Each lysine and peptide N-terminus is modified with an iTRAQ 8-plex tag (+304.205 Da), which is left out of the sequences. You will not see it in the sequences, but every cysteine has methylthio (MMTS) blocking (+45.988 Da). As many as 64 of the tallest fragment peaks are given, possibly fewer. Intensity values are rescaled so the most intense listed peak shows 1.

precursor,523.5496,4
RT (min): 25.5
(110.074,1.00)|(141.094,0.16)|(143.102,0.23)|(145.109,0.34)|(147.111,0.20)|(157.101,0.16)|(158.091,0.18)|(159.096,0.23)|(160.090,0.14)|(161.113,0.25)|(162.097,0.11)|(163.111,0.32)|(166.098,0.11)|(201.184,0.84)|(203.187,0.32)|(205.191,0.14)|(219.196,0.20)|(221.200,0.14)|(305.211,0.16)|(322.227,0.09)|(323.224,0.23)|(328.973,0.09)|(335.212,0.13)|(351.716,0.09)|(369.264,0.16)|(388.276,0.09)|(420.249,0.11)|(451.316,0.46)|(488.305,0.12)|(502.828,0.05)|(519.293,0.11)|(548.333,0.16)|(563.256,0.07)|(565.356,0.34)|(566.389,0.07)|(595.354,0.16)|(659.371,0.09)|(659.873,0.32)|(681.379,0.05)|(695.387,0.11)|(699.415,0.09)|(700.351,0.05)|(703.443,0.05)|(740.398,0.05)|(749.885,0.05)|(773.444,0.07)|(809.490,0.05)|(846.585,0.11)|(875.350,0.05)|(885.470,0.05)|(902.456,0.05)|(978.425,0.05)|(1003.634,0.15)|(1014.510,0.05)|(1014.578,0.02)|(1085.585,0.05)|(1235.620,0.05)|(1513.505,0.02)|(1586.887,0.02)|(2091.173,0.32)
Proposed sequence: KHEWEAHNK [0.99]
Theoretical neutral mass: 2090.1789 Da | Precursor mass error: -4.6 ppm | Explained intensity: 37% | Bonds covered: 7 of 8 | Protein: Spectrin beta chain, non-erythrocytic 1 (SPTBN1, Q01082) | Location: 2207-2215 | Neutral mass: 2090.169 Da | Residues the ladder does not order: H2-E3
Matched peaks:
m/z 110.074: imm. H
m/z 451.316: y1
m/z 565.356: y2
m/z 659.873: b5^2+
m/z 305.211: cleaved tag
m/z 369.264: b1^2+
m/z 548.333: y2-NH3
m/z 595.354: b4^2+
m/z 1003.634: b3
m/z 335.212: b3^3+
m/z 695.387: b6^2+
m/z 519.293: precursor-NH3^4+
m/z 846.585: a2
m/z 351.716: y3^2+
m/z 773.444: y4
m/z 885.470: y5-NH3

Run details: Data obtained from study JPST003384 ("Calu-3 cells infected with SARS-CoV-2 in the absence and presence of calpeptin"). Material from Homo sapiens was analysed. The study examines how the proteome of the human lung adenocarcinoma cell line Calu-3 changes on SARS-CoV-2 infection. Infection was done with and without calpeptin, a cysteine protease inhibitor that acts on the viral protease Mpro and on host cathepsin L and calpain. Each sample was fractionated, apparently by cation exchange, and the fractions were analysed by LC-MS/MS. The sample: strain: Calu-3; material: cells. Cleaved with trypsin. Instrument: TripleTOF 5600.